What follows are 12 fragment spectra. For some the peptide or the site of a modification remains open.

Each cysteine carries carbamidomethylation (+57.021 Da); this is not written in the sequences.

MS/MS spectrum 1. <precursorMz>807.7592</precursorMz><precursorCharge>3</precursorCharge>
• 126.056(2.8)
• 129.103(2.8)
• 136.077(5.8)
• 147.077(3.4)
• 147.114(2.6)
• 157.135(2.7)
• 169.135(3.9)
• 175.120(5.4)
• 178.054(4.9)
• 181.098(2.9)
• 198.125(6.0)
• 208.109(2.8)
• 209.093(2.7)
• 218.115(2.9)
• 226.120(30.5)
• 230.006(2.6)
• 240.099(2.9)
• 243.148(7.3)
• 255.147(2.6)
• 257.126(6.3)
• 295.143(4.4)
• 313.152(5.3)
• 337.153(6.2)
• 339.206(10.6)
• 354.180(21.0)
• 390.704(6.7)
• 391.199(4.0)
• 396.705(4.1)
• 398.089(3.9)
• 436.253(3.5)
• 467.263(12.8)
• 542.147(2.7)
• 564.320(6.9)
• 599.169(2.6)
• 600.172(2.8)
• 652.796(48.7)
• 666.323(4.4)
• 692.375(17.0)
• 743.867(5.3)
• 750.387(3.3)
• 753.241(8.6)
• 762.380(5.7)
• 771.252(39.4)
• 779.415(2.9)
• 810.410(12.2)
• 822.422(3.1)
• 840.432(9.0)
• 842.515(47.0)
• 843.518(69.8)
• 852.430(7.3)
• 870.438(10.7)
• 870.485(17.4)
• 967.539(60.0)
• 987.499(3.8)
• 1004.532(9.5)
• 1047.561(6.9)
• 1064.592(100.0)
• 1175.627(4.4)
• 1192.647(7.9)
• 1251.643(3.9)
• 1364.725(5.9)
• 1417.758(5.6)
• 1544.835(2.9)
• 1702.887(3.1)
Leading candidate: PQPLQQPSQPQQPPPTQQAVAR
Confidence in the match: fairly confident, 90%
Also possible: none
Formula: C105H169N33O33; Intensity explained: 48%; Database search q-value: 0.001; Precursor neutral mass: 2420.256 Da
Fragment ions: y10 at 1064.592; y9 at 967.539; b2 at 226.120; internal QQP at 354.180; y8 at 870.485; b6 at 692.375; internal QPLQ at 467.263; internal QPL at 339.206; b9 at 1004.532; y11 at 1192.647; y10-NH3 at 1047.561; b5 at 564.320; a2 at 198.125; y13 at 1417.758; y1 at 175.120; internal QPS at 313.152; y11-NH3 at 1175.627; internal QPS-H2O at 295.143; internal PSQPQQ at 666.323; b9-NH3 at 987.499; b4 at 436.253; b2-H2O at 208.109; b2-NH3 at 209.093

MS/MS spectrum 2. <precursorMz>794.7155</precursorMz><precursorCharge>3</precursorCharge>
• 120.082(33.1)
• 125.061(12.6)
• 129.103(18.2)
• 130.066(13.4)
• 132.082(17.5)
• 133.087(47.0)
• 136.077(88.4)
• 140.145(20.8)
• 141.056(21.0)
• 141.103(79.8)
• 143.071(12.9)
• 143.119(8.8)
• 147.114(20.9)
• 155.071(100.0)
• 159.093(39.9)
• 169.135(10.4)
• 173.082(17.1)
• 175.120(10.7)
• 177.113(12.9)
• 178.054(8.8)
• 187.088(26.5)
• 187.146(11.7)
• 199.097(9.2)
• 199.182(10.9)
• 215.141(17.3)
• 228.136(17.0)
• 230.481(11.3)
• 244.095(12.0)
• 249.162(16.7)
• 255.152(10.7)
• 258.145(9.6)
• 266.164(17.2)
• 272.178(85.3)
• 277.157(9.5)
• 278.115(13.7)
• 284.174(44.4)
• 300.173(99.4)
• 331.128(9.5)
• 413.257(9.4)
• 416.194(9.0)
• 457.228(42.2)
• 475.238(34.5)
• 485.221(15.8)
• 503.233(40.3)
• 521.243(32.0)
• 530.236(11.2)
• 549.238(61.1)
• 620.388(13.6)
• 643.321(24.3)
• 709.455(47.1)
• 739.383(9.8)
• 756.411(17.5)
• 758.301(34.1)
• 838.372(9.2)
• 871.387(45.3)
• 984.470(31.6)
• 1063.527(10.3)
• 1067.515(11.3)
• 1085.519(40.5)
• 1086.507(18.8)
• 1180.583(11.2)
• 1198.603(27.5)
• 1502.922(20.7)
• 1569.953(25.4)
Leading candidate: LWLYNSENYLTLLDDEDHK isolated at M+1
Confidence in the match: confident, 98%
Also possible: none
Formula: C108H157N25O36; Intensity explained: 38%; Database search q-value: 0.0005; Precursor neutral mass: 2381.125 Da (M+1 peak)
Fragment ions: b2 at 300.173; Imm-Y at 136.077; a2 at 272.178; y7 at 871.387; y2 at 284.174; y9 at 1085.519; Imm-W at 159.093; y6 at 758.301; y8 at 984.470; y10 at 1198.603; y1 at 147.114; y1-H2O at 129.103; y2-H2O at 266.164; y9-H2O at 1067.515; y10-H2O at 1180.583; internal NSE at 331.128; b3 at 413.257

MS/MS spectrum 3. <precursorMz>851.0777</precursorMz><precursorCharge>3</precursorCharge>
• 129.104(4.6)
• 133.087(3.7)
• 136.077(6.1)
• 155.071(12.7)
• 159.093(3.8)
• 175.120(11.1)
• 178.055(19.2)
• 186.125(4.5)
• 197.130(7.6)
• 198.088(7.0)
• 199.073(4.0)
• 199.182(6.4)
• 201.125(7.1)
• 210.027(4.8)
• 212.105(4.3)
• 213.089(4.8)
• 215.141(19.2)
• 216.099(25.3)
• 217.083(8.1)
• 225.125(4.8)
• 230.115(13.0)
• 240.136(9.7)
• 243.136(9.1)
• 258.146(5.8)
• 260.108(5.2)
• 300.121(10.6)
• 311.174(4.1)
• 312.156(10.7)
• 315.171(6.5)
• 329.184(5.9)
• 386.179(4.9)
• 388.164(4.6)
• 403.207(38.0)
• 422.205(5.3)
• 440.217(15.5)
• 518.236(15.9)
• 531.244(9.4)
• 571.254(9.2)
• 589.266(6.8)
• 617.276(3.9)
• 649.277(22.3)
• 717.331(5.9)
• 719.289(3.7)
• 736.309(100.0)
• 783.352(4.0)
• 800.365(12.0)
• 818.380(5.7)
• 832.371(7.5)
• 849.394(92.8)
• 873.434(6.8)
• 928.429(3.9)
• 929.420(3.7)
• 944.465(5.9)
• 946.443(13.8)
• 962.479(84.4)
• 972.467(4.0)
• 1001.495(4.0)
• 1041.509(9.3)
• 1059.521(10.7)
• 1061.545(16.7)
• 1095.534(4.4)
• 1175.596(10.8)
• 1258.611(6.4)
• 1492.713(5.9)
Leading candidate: ELSQMQTQISETNVILSMDNNR
Confidence in the match: confident, 99%
Also possible: none
Formula: C103H175N31O40S2; Intensity explained: 80%; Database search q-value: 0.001; Precursor neutral mass: 2550.211 Da
Fragment ions: y6 at 736.309; y7 at 849.394; y8 at 962.479; y3 at 403.207; internal SQ at 216.099; y5 at 649.277; a2 at 215.141; y9 at 1061.545; y4 at 518.236; b4-H2O at 440.217; b8 at 946.443; internal QT at 230.115; b7-H2O at 800.365; y1 at 175.120; y10 at 1175.596; b3-H2O at 312.156; b9 at 1059.521; b9-H2O at 1041.509; b5-H2O at 571.254; b2 at 243.136; internal SE at 217.083; y7-NH3 at 832.371; internal LS at 201.125; internal SQ-H2O at 198.088; b5 at 589.266; internal TNV at 315.171; y13 at 1492.713; b6 at 717.331; internal LSQ at 329.184; y8-H2O at 944.465; b7 at 818.380; internal QM at 260.108; y3-NH3 at 386.179; b2-H2O at 225.125; internal QT-H2O at 212.105; internal LSQ-H2O at 311.174; internal SE-H2O at 199.073; b8-H2O at 928.429; y6-NH3 at 719.289

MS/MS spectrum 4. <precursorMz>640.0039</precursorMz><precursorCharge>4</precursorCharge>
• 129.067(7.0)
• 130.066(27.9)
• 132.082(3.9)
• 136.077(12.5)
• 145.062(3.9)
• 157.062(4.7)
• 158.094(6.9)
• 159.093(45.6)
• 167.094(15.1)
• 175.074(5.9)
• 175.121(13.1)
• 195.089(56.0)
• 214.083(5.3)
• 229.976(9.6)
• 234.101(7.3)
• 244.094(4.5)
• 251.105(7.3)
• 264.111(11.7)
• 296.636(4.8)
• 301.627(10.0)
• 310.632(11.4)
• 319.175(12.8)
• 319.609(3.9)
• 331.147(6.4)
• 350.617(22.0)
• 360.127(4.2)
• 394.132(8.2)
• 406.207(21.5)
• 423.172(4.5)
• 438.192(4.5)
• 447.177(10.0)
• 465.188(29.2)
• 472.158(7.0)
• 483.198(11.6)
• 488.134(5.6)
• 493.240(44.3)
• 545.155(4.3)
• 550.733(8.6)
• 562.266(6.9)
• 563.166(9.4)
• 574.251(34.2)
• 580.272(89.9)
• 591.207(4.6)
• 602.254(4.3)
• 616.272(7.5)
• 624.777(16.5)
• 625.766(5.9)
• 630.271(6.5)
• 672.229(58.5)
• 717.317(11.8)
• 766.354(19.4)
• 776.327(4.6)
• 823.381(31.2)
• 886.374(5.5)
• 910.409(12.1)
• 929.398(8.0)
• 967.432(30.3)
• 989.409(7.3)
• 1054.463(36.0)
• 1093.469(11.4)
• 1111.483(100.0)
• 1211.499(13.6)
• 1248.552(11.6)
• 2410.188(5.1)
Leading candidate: HGS(ph)GSGHSSSYGQHGSGSGWSSSSGR
Confidence in the match: leaning, 80%
Also possible: HGSGS(ph)GHSSSYGQHGSGSGWSSSSGR (doubtful, 15%)
Precursor neutral mass: 2555.986 Da
Fragment ions for the first candidate: y12 at 1111.483; y6 at 580.272; b2 at 195.089; Imm-W at 159.093; y5 at 493.240; y11 at 1054.463; y8 at 823.381; y10 at 967.432; b6-H3PO4 at 465.188; b7^2+ at 350.617; y4 at 406.207; y7 at 766.354; y13^2+ at 624.777; a2 at 167.094; b13-H3PO4 at 1211.499; y1 at 175.121; y3 at 319.175; Imm-Y at 136.077; y9 at 910.409; y15^2+ at 717.317; b3-H3PO4 at 264.111; y13 at 1248.552; y12-H2O at 1093.469; b7-H3PO4^2+ at 301.627; b6 at 563.166; b8^2+ at 394.132; y19^2+ at 929.398; internal SY at 251.105; y20-NH3^2+ at 989.409; b10-H2O^2+ at 472.158; y1-NH3 at 158.094; y6-H2O at 562.266; internal SS at 175.074; b5-H2O at 488.134; internal SS-H2O at 157.062; b12^2+ at 591.207; b7-H3PO4 at 602.254; b6-H2O at 545.155; internal GS at 145.062

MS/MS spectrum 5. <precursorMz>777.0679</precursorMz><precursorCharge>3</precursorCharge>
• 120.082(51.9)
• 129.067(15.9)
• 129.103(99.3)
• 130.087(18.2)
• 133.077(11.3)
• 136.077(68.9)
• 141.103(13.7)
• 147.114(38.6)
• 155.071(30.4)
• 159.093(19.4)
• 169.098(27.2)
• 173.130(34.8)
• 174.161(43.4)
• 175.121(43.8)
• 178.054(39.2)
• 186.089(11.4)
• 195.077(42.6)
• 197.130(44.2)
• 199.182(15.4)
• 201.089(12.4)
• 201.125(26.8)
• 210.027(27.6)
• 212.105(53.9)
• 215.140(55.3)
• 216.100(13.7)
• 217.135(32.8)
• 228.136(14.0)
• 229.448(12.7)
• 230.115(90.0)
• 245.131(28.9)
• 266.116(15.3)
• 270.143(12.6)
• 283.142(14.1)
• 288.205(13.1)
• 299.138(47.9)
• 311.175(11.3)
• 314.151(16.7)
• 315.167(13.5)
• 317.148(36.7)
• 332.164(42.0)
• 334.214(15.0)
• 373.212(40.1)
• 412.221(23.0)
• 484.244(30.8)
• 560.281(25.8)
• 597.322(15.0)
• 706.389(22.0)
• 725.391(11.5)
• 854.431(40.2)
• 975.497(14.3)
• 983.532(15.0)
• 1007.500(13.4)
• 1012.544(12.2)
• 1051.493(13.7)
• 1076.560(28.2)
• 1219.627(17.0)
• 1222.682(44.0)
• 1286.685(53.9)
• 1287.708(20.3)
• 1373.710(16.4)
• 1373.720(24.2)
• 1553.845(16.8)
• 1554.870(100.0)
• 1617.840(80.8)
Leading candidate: TQSLNPAPFSPLTAQQM(ox)KPEK
Confidence in the match: fairly confident, 90%
Also possible: none
Formula: C102H165N27O33S; Intensity explained: 42%; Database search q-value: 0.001; Precursor neutral mass: 2328.182 Da
Fragment ions: y1-H2O at 129.103; b2 at 230.115; y14 at 1617.840; b2-H2O at 212.105; y11 at 1286.685; Imm-F at 120.082; b3-H2O at 299.138; y11-CH4SO at 1222.682; internal PFS at 332.164; y3 at 373.212; y1 at 147.114; b3 at 317.148; b4-H2O at 412.221; y1-NH3 at 130.087; y14-CH4SO at 1553.845; internal PFS-H2O at 314.151; y12 at 1373.710; y8 at 975.497; internal NPA at 283.142; internal SLN at 315.167; y9-CH4SO at 1012.544

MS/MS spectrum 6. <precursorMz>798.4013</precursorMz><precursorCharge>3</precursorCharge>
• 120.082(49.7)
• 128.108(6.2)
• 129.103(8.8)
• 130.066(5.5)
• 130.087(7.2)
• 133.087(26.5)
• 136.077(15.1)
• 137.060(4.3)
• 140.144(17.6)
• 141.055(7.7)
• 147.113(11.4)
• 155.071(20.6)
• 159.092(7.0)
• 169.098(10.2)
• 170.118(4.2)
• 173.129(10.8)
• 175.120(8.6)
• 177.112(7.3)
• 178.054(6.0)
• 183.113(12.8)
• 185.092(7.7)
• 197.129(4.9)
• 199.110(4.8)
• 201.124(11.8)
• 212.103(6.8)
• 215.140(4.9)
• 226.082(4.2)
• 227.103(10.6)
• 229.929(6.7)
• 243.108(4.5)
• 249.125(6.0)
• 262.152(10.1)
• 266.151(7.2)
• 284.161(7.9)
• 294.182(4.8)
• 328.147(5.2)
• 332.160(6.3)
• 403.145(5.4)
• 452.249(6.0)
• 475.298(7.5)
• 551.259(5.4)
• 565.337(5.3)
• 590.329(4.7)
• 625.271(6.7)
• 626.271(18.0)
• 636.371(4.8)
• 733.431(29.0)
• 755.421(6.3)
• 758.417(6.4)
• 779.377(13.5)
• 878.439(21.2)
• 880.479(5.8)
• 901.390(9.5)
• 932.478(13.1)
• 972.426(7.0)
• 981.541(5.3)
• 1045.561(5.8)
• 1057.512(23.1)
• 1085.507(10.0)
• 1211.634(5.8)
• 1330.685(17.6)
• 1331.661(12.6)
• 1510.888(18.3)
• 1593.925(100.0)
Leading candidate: VTTFVSEDALPETTFPALASFK + a sodium ion in place of a proton (+21.982 Da) (site open)
Confidence in the match: fairly confident, 90%
Also possible: none
Precursor neutral mass: 2392.182 Da
Fragment ions: Imm-F at 120.082; y7 at 733.431; a10 at 1057.512; b2-H2O at 183.113; b2 at 201.124; y1 at 147.113; a2 at 173.129; b10 at 1085.507; b8 at 901.390; y1-H2O at 129.103; b3-H2O at 284.161; y1-NH3 at 130.087; b9 at 972.426; y4 at 452.249; y8 at 880.479; y11 at 1211.634; y9 at 981.541; y5 at 565.337; y6 at 636.371; y2 at 294.182

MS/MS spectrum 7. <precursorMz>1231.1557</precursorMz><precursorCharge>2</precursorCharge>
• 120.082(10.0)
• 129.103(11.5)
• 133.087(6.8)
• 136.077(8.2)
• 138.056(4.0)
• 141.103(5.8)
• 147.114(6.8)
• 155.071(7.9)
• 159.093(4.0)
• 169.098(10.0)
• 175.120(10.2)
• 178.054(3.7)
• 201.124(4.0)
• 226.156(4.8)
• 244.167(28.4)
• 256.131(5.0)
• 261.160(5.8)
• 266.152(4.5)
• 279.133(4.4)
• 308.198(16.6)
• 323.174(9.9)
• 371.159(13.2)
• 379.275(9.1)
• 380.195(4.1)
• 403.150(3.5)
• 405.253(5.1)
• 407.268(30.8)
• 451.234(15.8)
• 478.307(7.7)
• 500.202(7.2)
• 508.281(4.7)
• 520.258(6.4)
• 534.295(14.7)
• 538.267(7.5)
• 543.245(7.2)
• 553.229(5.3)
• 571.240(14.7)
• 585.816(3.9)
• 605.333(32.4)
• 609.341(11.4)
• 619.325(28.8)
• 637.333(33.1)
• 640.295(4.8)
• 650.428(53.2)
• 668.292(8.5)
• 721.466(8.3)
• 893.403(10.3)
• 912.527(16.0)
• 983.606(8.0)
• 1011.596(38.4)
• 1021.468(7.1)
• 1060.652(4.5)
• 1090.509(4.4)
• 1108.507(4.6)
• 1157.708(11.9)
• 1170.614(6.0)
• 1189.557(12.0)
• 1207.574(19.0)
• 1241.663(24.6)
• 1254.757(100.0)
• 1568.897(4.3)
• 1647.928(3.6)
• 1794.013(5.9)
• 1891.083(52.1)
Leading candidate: PASDEAPPGAGASVPPPLEAPPLVPK
Confidence in the match: confident, 99%
Also possible: none
Formula: C112H177N27O35; Intensity explained: 66%; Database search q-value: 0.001; Precursor neutral mass: 2460.297 Da
Fragment ions: y12 at 1254.757; y6 at 650.428; y20 at 1891.083; internal PPPLEA at 605.333; internal PPLV at 407.268; y2 at 244.167; b14 at 1207.574; internal PPL at 308.198; internal PPGAGA at 451.234; internal PPPLE at 534.295; b6 at 571.240; b4 at 371.159; b14-H2O at 1189.557; y11 at 1157.708; y1-H2O at 129.103; b10 at 893.403; b2 at 169.098; internal APPG at 323.174; b7 at 668.292; y7 at 721.466; a6 at 543.245; b5 at 500.202; b12 at 1021.468; y1 at 147.114; a2 at 141.103; b6-H2O at 553.229; internal PPPL at 405.253; b3 at 256.131; a7 at 640.295; y2-H2O at 226.156; internal PPLEA at 508.281; b13 at 1108.507; internal APP at 266.152; y10 at 1060.652; internal PPGAG at 380.195; internal ASDE at 403.150

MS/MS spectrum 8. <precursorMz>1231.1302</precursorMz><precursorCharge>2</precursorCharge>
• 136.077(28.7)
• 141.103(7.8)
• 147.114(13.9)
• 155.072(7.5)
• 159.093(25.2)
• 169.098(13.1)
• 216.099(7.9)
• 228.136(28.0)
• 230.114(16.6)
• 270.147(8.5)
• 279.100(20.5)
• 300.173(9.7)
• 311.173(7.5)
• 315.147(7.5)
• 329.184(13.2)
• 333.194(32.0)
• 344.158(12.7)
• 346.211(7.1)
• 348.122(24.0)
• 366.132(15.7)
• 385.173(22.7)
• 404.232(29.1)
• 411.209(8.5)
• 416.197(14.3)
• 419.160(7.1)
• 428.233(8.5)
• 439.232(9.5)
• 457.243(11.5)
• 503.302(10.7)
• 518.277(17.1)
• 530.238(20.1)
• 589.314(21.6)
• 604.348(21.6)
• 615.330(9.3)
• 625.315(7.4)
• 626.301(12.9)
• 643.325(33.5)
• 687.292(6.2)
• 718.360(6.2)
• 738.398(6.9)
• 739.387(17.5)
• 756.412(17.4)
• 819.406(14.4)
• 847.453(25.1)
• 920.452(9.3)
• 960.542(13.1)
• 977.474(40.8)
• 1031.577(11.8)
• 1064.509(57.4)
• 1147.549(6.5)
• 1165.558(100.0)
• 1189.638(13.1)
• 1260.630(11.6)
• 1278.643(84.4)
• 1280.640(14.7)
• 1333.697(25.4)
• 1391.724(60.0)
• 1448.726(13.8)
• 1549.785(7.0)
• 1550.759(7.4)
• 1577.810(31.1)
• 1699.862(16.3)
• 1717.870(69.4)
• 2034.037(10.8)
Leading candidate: AEARINTQWLLTSGTTEANAWK
Confidence in the match: confident, 99%
Also possible: none
Formula: C108H169N31O35; Intensity explained: 61%; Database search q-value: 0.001; Precursor neutral mass: 2460.246 Da
Fragment ions: y11 at 1165.558; y12 at 1278.643; y13 at 1391.724; y10 at 1064.509; y9 at 977.474; y2 at 333.194; y14 at 1577.810; y3 at 404.232; internal IN at 228.136; Imm-W at 159.093; y5 at 589.314; internal NTQW at 530.238; b7-NH3 at 739.387; b7 at 756.412; y4 at 518.277; internal TQ at 230.114; y7 at 819.406; internal TQW at 416.197; y1 at 147.114; internal INT at 329.184; internal NTQ at 344.158; y12-H2O at 1260.630; internal INTQ at 457.243; y18 at 2034.037; internal WL at 300.173; y8 at 920.452; b4 at 428.233; internal NT at 216.099; internal INT-H2O at 311.173; internal QW at 315.147; b7-H2O at 738.398; y11-H2O at 1147.549; y6 at 718.360

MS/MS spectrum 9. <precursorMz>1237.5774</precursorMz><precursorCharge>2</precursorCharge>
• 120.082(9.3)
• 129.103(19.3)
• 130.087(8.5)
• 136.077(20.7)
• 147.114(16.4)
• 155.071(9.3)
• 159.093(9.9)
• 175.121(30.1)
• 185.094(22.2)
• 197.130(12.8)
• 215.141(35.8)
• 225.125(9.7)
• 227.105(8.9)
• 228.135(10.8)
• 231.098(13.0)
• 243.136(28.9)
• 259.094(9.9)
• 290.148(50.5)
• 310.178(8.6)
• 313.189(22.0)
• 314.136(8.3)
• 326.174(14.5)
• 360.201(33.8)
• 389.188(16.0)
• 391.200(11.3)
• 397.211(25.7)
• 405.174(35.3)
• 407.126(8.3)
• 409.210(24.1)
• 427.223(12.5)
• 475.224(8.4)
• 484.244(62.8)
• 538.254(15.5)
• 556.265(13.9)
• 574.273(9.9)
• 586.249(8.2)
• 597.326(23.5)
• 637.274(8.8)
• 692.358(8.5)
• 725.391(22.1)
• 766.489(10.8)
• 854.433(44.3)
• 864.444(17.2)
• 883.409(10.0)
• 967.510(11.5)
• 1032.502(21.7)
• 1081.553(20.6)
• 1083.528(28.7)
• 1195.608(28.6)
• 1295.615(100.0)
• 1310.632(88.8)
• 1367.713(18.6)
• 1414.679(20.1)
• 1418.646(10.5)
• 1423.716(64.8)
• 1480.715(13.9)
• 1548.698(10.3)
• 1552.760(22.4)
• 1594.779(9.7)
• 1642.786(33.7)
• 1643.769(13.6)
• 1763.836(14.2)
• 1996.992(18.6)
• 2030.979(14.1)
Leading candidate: TPEFEEFNGKPDSLFFNDGQR
Confidence in the match: fairly confident, 90%
Also possible: none
Formula: C111H156N28O37; Intensity explained: 23%; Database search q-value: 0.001; Precursor neutral mass: 2473.140 Da
Fragment ions: y11 at 1295.615; y12 at 1423.716; y3 at 360.201; y1 at 175.121; y9 at 1083.528; y13 at 1480.715; y7 at 883.409; y14 at 1594.779; Imm-F at 120.082; b4 at 475.224; b5-H2O at 586.249

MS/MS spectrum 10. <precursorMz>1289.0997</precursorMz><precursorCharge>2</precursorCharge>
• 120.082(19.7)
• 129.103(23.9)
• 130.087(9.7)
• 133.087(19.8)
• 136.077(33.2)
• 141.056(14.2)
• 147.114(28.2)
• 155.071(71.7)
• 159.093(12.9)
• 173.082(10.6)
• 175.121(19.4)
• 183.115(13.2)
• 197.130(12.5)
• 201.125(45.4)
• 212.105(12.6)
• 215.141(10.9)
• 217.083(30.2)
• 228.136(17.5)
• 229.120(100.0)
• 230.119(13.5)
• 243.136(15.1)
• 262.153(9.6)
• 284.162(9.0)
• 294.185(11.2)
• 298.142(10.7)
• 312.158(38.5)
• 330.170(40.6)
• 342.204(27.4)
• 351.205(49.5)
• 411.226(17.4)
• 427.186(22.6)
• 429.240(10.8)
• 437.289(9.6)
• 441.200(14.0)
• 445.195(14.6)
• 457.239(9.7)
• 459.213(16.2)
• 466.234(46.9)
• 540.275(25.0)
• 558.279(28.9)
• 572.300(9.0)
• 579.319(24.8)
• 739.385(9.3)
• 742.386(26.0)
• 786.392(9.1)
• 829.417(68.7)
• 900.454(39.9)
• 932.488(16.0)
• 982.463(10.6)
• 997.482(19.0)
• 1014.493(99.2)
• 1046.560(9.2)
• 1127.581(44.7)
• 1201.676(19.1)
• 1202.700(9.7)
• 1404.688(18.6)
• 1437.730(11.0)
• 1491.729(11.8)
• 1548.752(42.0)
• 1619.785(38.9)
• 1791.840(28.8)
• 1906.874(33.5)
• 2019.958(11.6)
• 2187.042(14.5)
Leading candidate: VELSEIN(deam)GDAGSNYINASYIDGFK
Confidence in the match: confident, 99%
Also possible: none
Formula: C113H169N27O42; Intensity explained: 75%; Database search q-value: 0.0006; Precursor neutral mass: 2576.185 Da
Fragment ions: b2 at 229.120; y9 at 1014.493; y7 at 829.417; y3 at 351.205; y4 at 466.234; a2 at 201.125; y10 at 1127.581; y14 at 1548.752; internal ELS at 330.170; y8 at 900.454; y15 at 1619.785; internal ELS-H2O at 312.158; y18 at 1906.874; Imm-Y at 136.077; internal SE at 217.083; b5 at 558.279; y17 at 1791.840; y1 at 147.114; b3 at 342.204; y6 at 742.386; b5-H2O at 540.275; y5 at 579.319; y1-H2O at 129.103; Imm-F at 120.082; y9-NH3 at 997.482; y12 at 1404.688; internal IN at 228.136; b4-H2O at 411.226; internal ELSE at 459.213; internal EL at 243.136; internal SEIN(deam) at 445.195; y13 at 1491.729; y19 at 2019.958; y2 at 294.185; internal EL-CO at 215.141; b4 at 429.240; y1-NH3 at 130.087; b7 at 786.392

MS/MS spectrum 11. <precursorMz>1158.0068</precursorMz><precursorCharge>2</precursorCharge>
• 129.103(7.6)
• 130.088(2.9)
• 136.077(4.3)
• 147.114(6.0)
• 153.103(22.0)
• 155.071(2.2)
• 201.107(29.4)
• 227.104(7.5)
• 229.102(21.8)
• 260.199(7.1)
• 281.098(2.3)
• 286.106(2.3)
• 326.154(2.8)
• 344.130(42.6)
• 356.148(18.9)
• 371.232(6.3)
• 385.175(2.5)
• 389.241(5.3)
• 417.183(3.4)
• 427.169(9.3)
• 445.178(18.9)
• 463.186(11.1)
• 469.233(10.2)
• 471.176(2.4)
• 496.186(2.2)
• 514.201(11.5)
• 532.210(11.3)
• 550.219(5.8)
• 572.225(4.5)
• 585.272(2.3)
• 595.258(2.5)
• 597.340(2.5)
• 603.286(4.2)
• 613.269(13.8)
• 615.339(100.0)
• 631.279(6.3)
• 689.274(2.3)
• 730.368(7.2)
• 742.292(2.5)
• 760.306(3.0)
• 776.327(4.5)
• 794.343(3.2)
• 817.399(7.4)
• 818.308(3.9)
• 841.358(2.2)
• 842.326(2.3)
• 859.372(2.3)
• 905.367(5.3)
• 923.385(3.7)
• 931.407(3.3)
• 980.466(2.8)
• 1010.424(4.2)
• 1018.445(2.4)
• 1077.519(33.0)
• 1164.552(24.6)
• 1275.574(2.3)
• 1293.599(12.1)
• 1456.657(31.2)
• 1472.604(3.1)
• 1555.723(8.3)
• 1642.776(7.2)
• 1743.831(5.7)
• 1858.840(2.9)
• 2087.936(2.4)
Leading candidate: PMPMDTSVYESPYSDPEELK
Confidence in the match: confident, 99%
Also possible: none
Formula: C101H151N21O37S2; Intensity explained: 77%; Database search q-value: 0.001; Precursor neutral mass: 2313.999 Da
Fragment ions: y5 at 615.339; internal PMD at 344.130; y9 at 1077.519; y12 at 1456.657; a2 at 201.107; y10 at 1164.552; b2 at 229.102; internal PEE at 356.148; internal PMDT at 445.178; y11 at 1293.599; internal PMDTS at 532.210; internal PYSD at 463.186; internal PEEL at 469.233; y13 at 1555.723; y1-H2O at 129.103; internal PE at 227.104; y7 at 817.399; y6 at 730.368; y2 at 260.199; y3-H2O at 371.232; internal PMDTSV at 631.279; y1 at 147.114; y3 at 389.241; b5 at 572.225; Imm-Y at 136.077; b7 at 760.306; y1-NH3 at 130.088; y16 at 1858.840; y8 at 980.466; b3 at 326.154; b7-H2O at 742.292; internal DPEE at 471.176; y11-H2O at 1275.574; b8 at 859.372; b8-H2O at 841.358

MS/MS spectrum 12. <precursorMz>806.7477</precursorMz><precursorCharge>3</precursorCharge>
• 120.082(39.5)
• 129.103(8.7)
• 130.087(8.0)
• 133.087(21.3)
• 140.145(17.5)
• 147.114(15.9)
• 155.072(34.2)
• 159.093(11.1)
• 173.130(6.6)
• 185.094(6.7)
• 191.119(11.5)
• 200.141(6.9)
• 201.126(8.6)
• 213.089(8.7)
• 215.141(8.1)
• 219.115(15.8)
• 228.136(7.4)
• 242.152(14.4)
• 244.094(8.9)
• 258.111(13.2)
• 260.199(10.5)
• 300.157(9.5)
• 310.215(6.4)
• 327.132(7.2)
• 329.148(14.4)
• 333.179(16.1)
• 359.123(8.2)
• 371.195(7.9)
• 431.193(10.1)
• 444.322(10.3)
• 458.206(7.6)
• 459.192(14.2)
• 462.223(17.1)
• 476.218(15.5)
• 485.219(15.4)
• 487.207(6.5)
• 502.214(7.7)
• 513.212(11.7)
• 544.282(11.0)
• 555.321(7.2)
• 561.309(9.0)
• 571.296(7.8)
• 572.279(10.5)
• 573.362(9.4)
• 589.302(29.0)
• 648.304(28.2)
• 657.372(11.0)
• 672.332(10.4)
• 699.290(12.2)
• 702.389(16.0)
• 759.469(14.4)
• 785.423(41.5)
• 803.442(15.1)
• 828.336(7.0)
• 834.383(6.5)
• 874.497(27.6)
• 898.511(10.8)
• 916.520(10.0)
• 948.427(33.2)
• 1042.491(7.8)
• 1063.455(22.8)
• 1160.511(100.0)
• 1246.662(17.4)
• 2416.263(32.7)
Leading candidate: FAAGELITLLQVPDGGWWEGEK isolated at M+2
Confidence in the match: confident, 99%
Also possible: none
Formula: C113H166N26O33; Intensity explained: 65%; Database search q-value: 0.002; Precursor neutral mass: 2417.221 Da (M+2 peak)
Fragment ions: y10 at 1160.511; b8-H2O at 785.423; Imm-F at 120.082; y8 at 948.427; b6 at 589.302; y5 at 648.304; y9 at 1063.455; y4 at 462.223; y3 at 333.179; b7 at 702.389; y1 at 147.114; b2 at 219.115; b5 at 476.218; b8 at 803.442; internal LQ at 242.152; internal AAGE at 329.148; internal AGE at 258.111; internal PDGGWW at 699.290; internal PDGGW at 513.212; a2 at 191.119; Imm-W at 159.093; b9-H2O at 898.511; b9 at 916.520; internal GEL at 300.157; a6 at 561.309; y1-H2O at 129.103; internal PD at 213.089; internal IT at 215.141; y1-NH3 at 130.087; internal AGEL at 371.195; b6-H2O at 571.296; internal WWE at 502.214; b5-H2O at 458.206; internal QV at 228.136; internal PDGG at 327.132; internal QV-CO at 200.141; internal PD-CO at 185.094; y6 at 834.383

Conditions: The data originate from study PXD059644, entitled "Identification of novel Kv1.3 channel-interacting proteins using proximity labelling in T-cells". The sample derives from Homo sapiens. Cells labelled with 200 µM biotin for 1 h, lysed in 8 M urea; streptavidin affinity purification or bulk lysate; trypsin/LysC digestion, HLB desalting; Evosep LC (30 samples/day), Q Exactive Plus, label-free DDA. The digest was prepared with trypsin. Fragment peaks have been charge-reduced to 1+ wherever their charge could be determined.